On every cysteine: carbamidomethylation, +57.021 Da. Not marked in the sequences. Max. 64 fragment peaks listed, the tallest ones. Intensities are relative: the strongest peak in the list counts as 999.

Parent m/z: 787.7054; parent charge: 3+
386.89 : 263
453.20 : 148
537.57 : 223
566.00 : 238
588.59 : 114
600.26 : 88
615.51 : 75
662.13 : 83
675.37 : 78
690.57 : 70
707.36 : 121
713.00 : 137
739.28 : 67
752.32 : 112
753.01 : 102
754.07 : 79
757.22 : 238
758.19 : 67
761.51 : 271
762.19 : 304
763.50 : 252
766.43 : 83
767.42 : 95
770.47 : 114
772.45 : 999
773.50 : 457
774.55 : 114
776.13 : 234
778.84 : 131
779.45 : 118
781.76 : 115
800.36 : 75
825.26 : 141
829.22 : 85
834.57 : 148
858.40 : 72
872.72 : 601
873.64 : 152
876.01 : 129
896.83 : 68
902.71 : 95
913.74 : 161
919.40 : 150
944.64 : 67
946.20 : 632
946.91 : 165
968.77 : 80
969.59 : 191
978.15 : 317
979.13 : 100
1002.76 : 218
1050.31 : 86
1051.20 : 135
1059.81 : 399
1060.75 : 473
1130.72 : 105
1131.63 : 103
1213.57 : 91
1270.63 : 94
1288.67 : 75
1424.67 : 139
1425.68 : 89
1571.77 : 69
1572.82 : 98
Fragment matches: 386.89 [y6 2+], 453.20 [b4-H2O], 537.57 [y9 2+], 566.00 [y10 2+], 600.26 [b5-H2O], 675.37 [y5], 713.00 [b13-H2O 2+], 763.50 [y13 2+], 772.45 [y6], 773.50 [y6 isotope], 781.76 [prec-H2O 3+], 829.22 [y14 2+], 872.72 [y15 2+], 919.40 [y7], 946.20 [y16 2+], 1002.76 [y17 2+], 1059.81 [b18 2+ or y18 2+], 1130.72 [y10], 1213.57 [b10-H2O], 1270.63 [b11-H2O], 1288.67 [b11], 1424.67 [b13-H2O], 1425.68 [b13-H2O isotope], 1571.77 [b14-H2O]
Peptide candidates:
  ELDLFSMHEEGPGFPFFHPK - 0.99
Monoisotopic mass: 2360.0936 Da
Precursor mass error: +0.3 ppm
Backbone bonds with an ion: 10 of 19
Precursor neutral mass: 2360.094 Da
Stretches of unproven order: E1-D3, H8-E10, P12-G13, F16-K20

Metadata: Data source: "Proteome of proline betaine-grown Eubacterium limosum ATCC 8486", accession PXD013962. The sample derives from Eubacterium limosum. Conditions of this sample: strain: ATCC 8486; material: cells; medium: defined medium with 50 mM proline betaine; treatment: growth substrate proline betaine. The proteins had been digested by trypsin. The experiment used Orbitrap Fusion as its mass spectrometer. MS2 resolution: low (0.5 m/z tolerance).